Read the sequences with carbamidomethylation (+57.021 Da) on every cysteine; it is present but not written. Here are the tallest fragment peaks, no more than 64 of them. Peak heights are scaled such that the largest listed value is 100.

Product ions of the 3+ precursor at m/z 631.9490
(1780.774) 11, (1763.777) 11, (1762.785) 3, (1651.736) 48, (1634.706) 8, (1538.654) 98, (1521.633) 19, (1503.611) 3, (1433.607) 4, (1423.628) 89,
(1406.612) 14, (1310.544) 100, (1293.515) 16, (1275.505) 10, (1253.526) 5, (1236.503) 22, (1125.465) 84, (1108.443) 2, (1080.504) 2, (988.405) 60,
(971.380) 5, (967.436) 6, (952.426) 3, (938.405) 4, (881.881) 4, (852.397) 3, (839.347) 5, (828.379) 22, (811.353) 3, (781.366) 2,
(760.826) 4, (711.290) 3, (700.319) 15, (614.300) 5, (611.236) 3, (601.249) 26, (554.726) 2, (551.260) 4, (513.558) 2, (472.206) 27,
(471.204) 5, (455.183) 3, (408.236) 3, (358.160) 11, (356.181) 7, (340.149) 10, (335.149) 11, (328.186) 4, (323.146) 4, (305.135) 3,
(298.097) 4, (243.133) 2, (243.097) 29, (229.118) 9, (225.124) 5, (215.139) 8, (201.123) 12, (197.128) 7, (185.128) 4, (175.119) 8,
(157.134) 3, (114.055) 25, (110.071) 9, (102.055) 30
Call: [Acetyl]-AELDIGQHCQVEHCR [very strong, 99%]
Mods: acetylation on the N-terminus
Elemental formula: C76H120N26O27S2
Theoretical neutral mass: 1892.8258 Da
Share of listed intensity explained: 91%
Observed mass: 1892.825 Da
Residues the ladder does not order: none
Labelled peaks: y10 at 1310.54, y12 at 1538.65, y11 at 1423.63, y8 at 1125.47, y7 at 988.41, y13 at 1651.74, E immonium at 102.06, b2 at 243.10, y3 at 472.21, y4 at 601.25, b1 at 114.06, y9-NH3 at 1236.50, y6 at 828.38, y12-NH3 at 1521.63, y10-NH3 at 1293.52, y5 at 700.32, y11-NH3 at 1406.61, int. LD-CO at 201.12, int. ELD at 358.16, y2 at 335.15, y14 at 1780.77, int. ELD-H2O at 340.15, H immonium at 110.07, int. LD at 229.12, int. EL-CO at 215.14, y13-NH3 at 1634.71, y1 at 175.12, b3 at 356.18, y7-NH3 at 971.38, y9 at 1253.53, int. EL-H2O at 225.12, b4 at 471.20, a3 at 328.19, y14-H2O 2+ at 881.88, int. GQH at 323.15, y12-H2O 2+ at 760.83, int. HC at 298.10, y14-H2O at 1762.79, y6-NH3 at 811.35, y3-NH3 at 455.18, int. EL at 243.13, y12 3+ at 513.56, y8-NH3 2+ at 554.73, y8-NH3 at 1108.44

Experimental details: Enzymatic digestion was performed using trypsin. For these measurements the instrument was Orbitrap Fusion Lumos.